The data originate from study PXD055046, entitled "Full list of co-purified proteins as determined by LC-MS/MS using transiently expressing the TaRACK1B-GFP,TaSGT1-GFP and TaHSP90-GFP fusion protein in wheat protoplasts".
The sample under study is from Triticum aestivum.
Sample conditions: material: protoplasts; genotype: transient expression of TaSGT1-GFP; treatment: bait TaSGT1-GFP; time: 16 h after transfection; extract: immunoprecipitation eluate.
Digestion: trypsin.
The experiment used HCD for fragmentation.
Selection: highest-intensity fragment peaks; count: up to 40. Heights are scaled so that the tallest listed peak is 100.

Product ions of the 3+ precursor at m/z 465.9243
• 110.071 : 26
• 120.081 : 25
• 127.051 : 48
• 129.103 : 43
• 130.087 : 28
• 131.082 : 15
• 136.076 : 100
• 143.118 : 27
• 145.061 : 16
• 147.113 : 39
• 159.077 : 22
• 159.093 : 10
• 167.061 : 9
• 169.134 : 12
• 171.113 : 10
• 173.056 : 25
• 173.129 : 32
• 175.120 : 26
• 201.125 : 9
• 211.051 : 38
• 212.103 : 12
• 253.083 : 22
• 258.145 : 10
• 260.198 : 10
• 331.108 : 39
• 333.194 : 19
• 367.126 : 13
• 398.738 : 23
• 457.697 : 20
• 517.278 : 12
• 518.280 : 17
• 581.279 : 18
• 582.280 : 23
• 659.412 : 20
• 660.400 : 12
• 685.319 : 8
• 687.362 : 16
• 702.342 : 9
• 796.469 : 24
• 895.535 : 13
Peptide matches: {"GDASAVVHLQSAIK": "90%"}
Molecular formula: C60H102N18O20
Error: -0.5 ppm
Share of listed intensity explained: 32%
Backbone bonds with an ion: 6 of 13
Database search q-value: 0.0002
Measured neutral mass: 1394.751 Da
Fragment annotation: 110.071 [H immonium] | 129.103 [y1-H2O] | 130.087 [y1-NH3] | 145.061 [a2] | 147.113 [y1] | 173.056 [b2] | 201.125 [y4-NH3^2] | 258.145 [internal SAV] | 260.198 [y2] | 398.738 [y7^2] | 659.412 [y6] | 796.469 [y7] | 895.535 [y8]